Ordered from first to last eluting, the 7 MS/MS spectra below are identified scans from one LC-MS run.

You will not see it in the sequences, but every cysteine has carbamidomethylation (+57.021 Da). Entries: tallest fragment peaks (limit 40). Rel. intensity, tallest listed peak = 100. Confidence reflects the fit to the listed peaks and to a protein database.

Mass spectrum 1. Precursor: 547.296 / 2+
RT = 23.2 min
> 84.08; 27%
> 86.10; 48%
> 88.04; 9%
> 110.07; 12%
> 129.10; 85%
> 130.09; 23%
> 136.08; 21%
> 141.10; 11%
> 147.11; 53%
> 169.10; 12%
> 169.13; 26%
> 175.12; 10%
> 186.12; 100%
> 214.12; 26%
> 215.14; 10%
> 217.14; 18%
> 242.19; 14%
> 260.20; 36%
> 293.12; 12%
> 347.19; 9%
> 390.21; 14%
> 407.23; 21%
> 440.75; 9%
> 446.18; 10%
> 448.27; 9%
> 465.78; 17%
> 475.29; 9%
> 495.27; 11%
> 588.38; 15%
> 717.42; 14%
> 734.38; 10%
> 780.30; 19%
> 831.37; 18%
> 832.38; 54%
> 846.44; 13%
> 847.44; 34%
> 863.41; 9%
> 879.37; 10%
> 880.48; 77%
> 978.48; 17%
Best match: NVYELKAEK
Certainty: 0.99
Ions assigned:
> 84.08; 27% (immonium K-NH3)
> 86.10; 48% (immonium L/I)
> 88.04; 9% (none)
> 110.07; 12% (none)
> 129.10; 85% (y1-H2O)
> 130.09; 23% (y1-NH3)
> 136.08; 21% (immonium Y)
> 141.10; 11% (none)
> 147.11; 53% (y1)
> 169.10; 12% (none)
> 169.13; 26% (none)
> 175.12; 10% (none)
> 186.12; 100% (a2)
> 214.12; 26% (b2)
> 215.14; 10% (none)
> 217.14; 18% (none)
> 242.19; 14% (int LK)
> 260.20; 36% (none)
> 293.12; 12% (int YE)
> 347.19; 9% (y3)
> 390.21; 14% (none)
> 407.23; 21% (none)
> 440.75; 9% (y7++)
> 446.18; 10% (none)
> 448.27; 9% (none)
> 465.78; 17% (none)
> 475.29; 9% (y4)
> 495.27; 11% (none)
> 588.38; 15% (y5)
> 717.42; 14% (y6)
> 734.38; 10% (none)
> 780.30; 19% (none)
> 831.37; 18% (none)
> 832.38; 54% (none)
> 846.44; 13% (none)
> 847.44; 34% (none)
> 863.41; 9% (none)
> 879.37; 10% (none)
> 880.48; 77% (y7)
> 978.48; 17% (none)

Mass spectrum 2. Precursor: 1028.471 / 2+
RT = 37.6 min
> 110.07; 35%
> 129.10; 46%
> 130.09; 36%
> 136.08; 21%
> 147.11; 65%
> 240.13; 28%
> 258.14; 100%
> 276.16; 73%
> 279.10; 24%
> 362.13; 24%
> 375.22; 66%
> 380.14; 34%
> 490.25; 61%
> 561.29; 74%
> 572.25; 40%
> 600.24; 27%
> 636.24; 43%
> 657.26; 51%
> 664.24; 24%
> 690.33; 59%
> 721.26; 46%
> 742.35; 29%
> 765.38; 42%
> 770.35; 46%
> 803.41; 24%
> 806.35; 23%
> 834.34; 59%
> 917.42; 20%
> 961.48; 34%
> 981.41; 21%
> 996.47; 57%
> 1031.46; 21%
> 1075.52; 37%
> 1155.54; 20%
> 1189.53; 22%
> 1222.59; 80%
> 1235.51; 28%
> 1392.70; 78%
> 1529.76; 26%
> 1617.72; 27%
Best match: YDTM[Oxidation]HGIFNGTIEADVEK
Certainty: 0.99
Ions assigned:
> 110.07; 35% (immonium H)
> 129.10; 46% (y1-H2O)
> 130.09; 36% (y1-NH3)
> 136.08; 21% (immonium Y)
> 147.11; 65% (y1)
> 240.13; 28% (none)
> 258.14; 100% (y2-H2O)
> 276.16; 73% (y2)
> 279.10; 24% (b2)
> 362.13; 24% (b3-H2O)
> 375.22; 66% (y3)
> 380.14; 34% (b3)
> 490.25; 61% (y4)
> 561.29; 74% (y5)
> 572.25; 40% (none)
> 600.24; 27% (b5-CH4SO)
> 636.24; 43% (a5)
> 657.26; 51% (b6-CH4SO)
> 664.24; 24% (b5)
> 690.33; 59% (y6)
> 721.26; 46% (b6)
> 742.35; 29% (none)
> 765.38; 42% (y14++)
> 770.35; 46% (b7-CH4SO)
> 803.41; 24% (y7)
> 806.35; 23% (a7)
> 834.34; 59% (b7)
> 917.42; 20% (b8-CH4SO)
> 961.48; 34% (y9)
> 981.41; 21% (b8)
> 996.47; 57% (prec-CH4SO++)
> 1031.46; 21% (b9-CH4SO)
> 1075.52; 37% (y10)
> 1155.54; 20% (none)
> 1189.53; 22% (b11-CH4SO)
> 1222.59; 80% (y11)
> 1235.51; 28% (b11-H2O)
> 1392.70; 78% (y13)
> 1529.76; 26% (y14)
> 1617.72; 27% (b15-CH4SO)

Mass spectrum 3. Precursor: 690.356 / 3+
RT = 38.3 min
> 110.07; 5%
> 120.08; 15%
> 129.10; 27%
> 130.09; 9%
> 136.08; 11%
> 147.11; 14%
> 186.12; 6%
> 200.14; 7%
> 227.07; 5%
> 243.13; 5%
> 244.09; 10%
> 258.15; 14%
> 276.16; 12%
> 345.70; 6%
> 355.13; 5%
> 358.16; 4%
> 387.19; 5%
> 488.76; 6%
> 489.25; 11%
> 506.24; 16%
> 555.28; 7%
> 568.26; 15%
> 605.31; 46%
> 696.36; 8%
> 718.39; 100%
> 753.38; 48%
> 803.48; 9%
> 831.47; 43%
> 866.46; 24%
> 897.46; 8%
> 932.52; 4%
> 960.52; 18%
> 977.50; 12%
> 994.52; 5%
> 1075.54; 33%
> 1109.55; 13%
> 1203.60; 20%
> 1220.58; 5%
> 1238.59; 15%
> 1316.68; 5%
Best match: YRADVLIEDQLGKYEEK
Certainty: 0.99
Ions assigned:
> 110.07; 5% (none)
> 120.08; 15% (none)
> 129.10; 27% (y1-H2O)
> 130.09; 9% (y1-NH3)
> 136.08; 11% (immonium Y)
> 147.11; 14% (y1)
> 186.12; 6% (int GK)
> 200.14; 7% (none)
> 227.07; 5% (none)
> 243.13; 5% (int IE)
> 244.09; 10% (int DQ)
> 258.15; 14% (y2-H2O)
> 276.16; 12% (y2)
> 345.70; 6% (none)
> 355.13; 5% (none)
> 358.16; 4% (int IED)
> 387.19; 5% (y3-H2O)
> 488.76; 6% (y8-H2O++)
> 489.25; 11% (y8-NH3++)
> 506.24; 16% (b4)
> 555.28; 7% (y9++)
> 568.26; 15% (y4)
> 605.31; 46% (b5)
> 696.36; 8% (y5)
> 718.39; 100% (b6)
> 753.38; 48% (y6)
> 803.48; 9% (a7)
> 831.47; 43% (b7)
> 866.46; 24% (y7)
> 897.46; 8% (b15++)
> 932.52; 4% (a8)
> 960.52; 18% (b8)
> 977.50; 12% (y8-NH3)
> 994.52; 5% (y8)
> 1075.54; 33% (b9)
> 1109.55; 13% (y9)
> 1203.60; 20% (b10)
> 1220.58; 5% (y10-H2O)
> 1238.59; 15% (y10)
> 1316.68; 5% (b11)

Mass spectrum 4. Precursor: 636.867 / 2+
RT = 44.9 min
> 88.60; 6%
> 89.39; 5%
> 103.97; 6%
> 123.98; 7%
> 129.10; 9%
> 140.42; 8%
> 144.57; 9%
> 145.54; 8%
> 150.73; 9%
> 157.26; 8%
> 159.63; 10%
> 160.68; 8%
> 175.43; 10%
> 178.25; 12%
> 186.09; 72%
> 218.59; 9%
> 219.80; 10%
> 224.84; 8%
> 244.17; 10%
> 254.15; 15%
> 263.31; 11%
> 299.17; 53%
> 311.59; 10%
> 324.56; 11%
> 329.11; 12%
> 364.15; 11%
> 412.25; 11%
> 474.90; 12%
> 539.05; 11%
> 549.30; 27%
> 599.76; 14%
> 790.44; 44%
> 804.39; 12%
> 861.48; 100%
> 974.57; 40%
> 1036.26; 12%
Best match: ANLIAQLTSSVR
Certainty: 0.90
Ions assigned:
> 88.60; 6% (none)
> 89.39; 5% (none)
> 103.97; 6% (none)
> 123.98; 7% (none)
> 129.10; 9% (none)
> 140.42; 8% (none)
> 144.57; 9% (none)
> 145.54; 8% (none)
> 150.73; 9% (none)
> 157.26; 8% (none)
> 159.63; 10% (none)
> 160.68; 8% (none)
> 175.43; 10% (none)
> 178.25; 12% (none)
> 186.09; 72% (b2)
> 218.59; 9% (none)
> 219.80; 10% (none)
> 224.84; 8% (none)
> 244.17; 10% (none)
> 254.15; 15% (none)
> 263.31; 11% (none)
> 299.17; 53% (b3)
> 311.59; 10% (none)
> 324.56; 11% (none)
> 329.11; 12% (none)
> 364.15; 11% (none)
> 412.25; 11% (b4)
> 474.90; 12% (none)
> 539.05; 11% (none)
> 549.30; 27% (y5)
> 599.76; 14% (none)
> 790.44; 44% (y7)
> 804.39; 12% (none)
> 861.48; 100% (y8)
> 974.57; 40% (y9)
> 1036.26; 12% (none)

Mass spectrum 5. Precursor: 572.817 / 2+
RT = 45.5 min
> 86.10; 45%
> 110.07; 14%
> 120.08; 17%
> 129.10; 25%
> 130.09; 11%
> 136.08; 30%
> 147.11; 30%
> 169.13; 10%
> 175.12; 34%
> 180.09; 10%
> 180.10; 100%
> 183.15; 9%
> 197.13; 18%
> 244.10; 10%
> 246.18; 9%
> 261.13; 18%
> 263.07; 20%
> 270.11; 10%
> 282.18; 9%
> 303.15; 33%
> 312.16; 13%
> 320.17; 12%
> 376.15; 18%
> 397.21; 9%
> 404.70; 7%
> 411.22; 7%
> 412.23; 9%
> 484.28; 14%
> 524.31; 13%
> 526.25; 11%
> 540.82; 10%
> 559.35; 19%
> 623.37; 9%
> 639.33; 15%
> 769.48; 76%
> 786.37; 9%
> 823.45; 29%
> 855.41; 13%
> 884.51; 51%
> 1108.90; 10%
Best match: LM[Oxidation]DPLAELVK
Certainty: 0.99
Ions assigned:
> 86.10; 45% (immonium L/I)
> 110.07; 14% (none)
> 120.08; 17% (none)
> 129.10; 25% (y1-H2O)
> 130.09; 11% (y1-NH3)
> 136.08; 30% (none)
> 147.11; 30% (y1)
> 169.13; 10% (none)
> 175.12; 34% (none)
> 180.09; 10% (none)
> 180.10; 100% (none)
> 183.15; 9% (none)
> 197.13; 18% (b2-CH4SO)
> 244.10; 10% (none)
> 246.18; 9% (y2)
> 261.13; 18% (b2)
> 263.07; 20% (none)
> 270.11; 10% (none)
> 282.18; 9% (int PLA)
> 303.15; 33% (none)
> 312.16; 13% (b3-CH4SO)
> 320.17; 12% (none)
> 376.15; 18% (b3)
> 397.21; 9% (int DPLA)
> 404.70; 7% (none)
> 411.22; 7% (int PLAE)
> 412.23; 9% (none)
> 484.28; 14% (none)
> 524.31; 13% (int PLAEL)
> 526.25; 11% (none)
> 540.82; 10% (prec-CH4SO++)
> 559.35; 19% (y5)
> 623.37; 9% (int PLAELV)
> 639.33; 15% (none)
> 769.48; 76% (y7)
> 786.37; 9% (b7)
> 823.45; 29% (none)
> 855.41; 13% (none)
> 884.51; 51% (y8)
> 1108.90; 10% (none)

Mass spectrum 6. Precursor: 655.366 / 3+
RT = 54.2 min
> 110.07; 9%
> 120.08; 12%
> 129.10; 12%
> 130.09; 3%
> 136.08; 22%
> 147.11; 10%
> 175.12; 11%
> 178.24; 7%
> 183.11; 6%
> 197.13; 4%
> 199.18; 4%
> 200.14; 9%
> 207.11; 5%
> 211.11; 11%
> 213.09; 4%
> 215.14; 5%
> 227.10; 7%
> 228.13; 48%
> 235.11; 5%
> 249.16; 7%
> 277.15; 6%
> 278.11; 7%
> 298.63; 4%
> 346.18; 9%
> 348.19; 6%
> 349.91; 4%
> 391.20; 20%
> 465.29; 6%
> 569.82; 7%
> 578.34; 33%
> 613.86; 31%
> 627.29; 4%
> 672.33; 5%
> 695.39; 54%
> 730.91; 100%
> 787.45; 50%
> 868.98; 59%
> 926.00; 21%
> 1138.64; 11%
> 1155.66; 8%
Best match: INYLAYAPEIAAVMLRR
Certainty: 0.99
Ions assigned:
> 110.07; 9% (none)
> 120.08; 12% (none)
> 129.10; 12% (none)
> 130.09; 3% (none)
> 136.08; 22% (immonium Y)
> 147.11; 10% (none)
> 175.12; 11% (y1)
> 178.24; 7% (none)
> 183.11; 6% (none)
> 197.13; 4% (none)
> 199.18; 4% (none)
> 200.14; 9% (a2)
> 207.11; 5% (int AY-CO)
> 211.11; 11% (b2-NH3)
> 213.09; 4% (none)
> 215.14; 5% (none)
> 227.10; 7% (int PE)
> 228.13; 48% (b2)
> 235.11; 5% (int AY)
> 249.16; 7% (int YL-CO)
> 277.15; 6% (int YL)
> 278.11; 7% (int NY)
> 298.63; 4% (none)
> 346.18; 9% (none)
> 348.19; 6% (int YLA)
> 349.91; 4% (none)
> 391.20; 20% (b3)
> 465.29; 6% (y8++)
> 569.82; 7% (y10-NH3++)
> 578.34; 33% (y10++)
> 613.86; 31% (y11++)
> 627.29; 4% (none)
> 672.33; 5% (none)
> 695.39; 54% (y12++)
> 730.91; 100% (y13++)
> 787.45; 50% (y14++)
> 868.98; 59% (y15++)
> 926.00; 21% (y16++)
> 1138.64; 11% (y10-NH3)
> 1155.66; 8% (y10)

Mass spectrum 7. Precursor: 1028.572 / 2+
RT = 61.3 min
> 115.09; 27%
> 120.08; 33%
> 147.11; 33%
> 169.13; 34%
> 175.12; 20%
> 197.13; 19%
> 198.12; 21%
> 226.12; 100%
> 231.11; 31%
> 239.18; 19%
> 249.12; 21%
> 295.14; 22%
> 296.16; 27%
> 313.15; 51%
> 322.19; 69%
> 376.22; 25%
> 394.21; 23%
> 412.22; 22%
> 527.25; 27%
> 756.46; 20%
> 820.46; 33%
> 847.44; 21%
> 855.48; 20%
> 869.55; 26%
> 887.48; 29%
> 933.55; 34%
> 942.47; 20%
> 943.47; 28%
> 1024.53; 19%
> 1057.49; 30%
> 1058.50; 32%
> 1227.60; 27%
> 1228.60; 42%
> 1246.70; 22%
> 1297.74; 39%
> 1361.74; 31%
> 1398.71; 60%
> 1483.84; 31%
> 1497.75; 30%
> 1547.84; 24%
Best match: IGLPQSVDEAILALMLSSAK
Certainty: 0.90
Ions assigned:
> 115.09; 27% (none)
> 120.08; 33% (none)
> 147.11; 33% (y1)
> 169.13; 34% (none)
> 175.12; 20% (none)
> 197.13; 19% (none)
> 198.12; 21% (none)
> 226.12; 100% (none)
> 231.11; 31% (none)
> 239.18; 19% (none)
> 249.12; 21% (none)
> 295.14; 22% (none)
> 296.16; 27% (none)
> 313.15; 51% (none)
> 322.19; 69% (none)
> 376.22; 25% (none)
> 394.21; 23% (none)
> 412.22; 22% (none)
> 527.25; 27% (none)
> 756.46; 20% (none)
> 820.46; 33% (y8)
> 847.44; 21% (none)
> 855.48; 20% (none)
> 869.55; 26% (none)
> 887.48; 29% (none)
> 933.55; 34% (y9)
> 942.47; 20% (none)
> 943.47; 28% (none)
> 1024.53; 19% (none)
> 1057.49; 30% (none)
> 1058.50; 32% (none)
> 1227.60; 27% (none)
> 1228.60; 42% (none)
> 1246.70; 22% (y12)
> 1297.74; 39% (none)
> 1361.74; 31% (y13)
> 1398.71; 60% (none)
> 1483.84; 31% (none)
> 1497.75; 30% (none)
> 1547.84; 24% (y15)

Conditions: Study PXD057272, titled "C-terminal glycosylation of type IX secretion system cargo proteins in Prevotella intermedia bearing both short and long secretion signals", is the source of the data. Taxon: Prevotella intermedia ATCC 25611 = DSM 20706. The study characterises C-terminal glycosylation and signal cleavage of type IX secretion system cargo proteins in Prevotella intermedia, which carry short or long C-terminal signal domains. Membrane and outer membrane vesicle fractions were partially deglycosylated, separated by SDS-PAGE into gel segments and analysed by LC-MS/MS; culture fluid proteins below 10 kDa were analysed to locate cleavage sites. Recorded for this sample: strain: ATCC 25611; medium: brain-heart infusion and tryptic soy broth with hemin, vitamin K and cysteine; time: 24 h growth. Digestion was done with trypsin. Recorded on Orbitrap Fusion Lumos.